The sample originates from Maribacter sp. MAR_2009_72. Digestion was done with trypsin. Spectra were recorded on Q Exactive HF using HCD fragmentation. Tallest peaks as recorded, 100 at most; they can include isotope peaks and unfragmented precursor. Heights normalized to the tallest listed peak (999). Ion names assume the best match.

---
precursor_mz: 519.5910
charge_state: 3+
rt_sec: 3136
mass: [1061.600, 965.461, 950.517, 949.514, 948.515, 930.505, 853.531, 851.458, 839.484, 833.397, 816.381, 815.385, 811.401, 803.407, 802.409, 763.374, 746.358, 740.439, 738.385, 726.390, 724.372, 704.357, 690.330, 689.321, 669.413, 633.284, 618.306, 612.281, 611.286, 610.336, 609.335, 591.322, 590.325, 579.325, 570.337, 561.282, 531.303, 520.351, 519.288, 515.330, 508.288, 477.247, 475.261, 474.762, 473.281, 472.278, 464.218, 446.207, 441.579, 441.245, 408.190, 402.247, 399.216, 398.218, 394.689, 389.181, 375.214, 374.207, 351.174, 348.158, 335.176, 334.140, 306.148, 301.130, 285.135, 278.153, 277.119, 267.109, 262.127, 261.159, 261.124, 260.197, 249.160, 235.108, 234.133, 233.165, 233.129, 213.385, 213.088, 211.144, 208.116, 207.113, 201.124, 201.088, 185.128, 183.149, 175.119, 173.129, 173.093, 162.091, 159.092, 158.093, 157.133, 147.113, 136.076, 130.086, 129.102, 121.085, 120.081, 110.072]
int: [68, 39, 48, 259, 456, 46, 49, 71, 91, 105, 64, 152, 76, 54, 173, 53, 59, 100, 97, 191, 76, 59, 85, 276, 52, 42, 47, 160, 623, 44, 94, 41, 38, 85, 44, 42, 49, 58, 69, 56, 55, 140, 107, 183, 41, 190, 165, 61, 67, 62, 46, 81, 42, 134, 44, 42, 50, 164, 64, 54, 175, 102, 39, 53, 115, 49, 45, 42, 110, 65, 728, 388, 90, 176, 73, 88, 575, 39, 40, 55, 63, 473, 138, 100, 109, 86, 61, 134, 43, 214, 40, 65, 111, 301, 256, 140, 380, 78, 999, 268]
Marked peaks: y1 = 147.113 | y2 = 278.153 | y3 = 335.176 | y4 = 464.218 | y5 = 611.286 | y5²⁺ = 306.148 | y6 = 724.372 | y7 = 811.401 | b2 = 261.159 | b3 = 398.218 | b4 = 561.282 | b5 = 618.306 | b6 = 746.358 | b7 = 833.397 | y1-H2O = 129.102 | y1-NH3 = 130.086 | y2-NH3 = 261.124 | y4-H2O = 446.207 | b7-H2O = 815.385 | b7-H2O²⁺ = 408.190 | a2 = 233.165 | int FEG = 334.140 | Imm-H = 110.072 | Imm-F = 120.081 | Imm-Y = 136.076 | Imm-F isotope = 121.085 | y2-NH3 isotope = 262.127 | b7-H2O isotope = 816.381
Peptide: IFHYGQSIFEGMK, 99%
Mods: none | Formula: C73H105N17O19S | Precursor error: +1.2 ppm | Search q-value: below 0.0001 | Residues the ladder does not order: I1-F2
Apparently also in the isolation window: FSPYLPIEHPDIK/3 at m/z 519.28, with b2 = 235.108 | y2 = 260.197 | y4 = 472.278 | y5 = 609.335 | y7 = 851.458 | y8 = 948.515 | y9 = 1061.600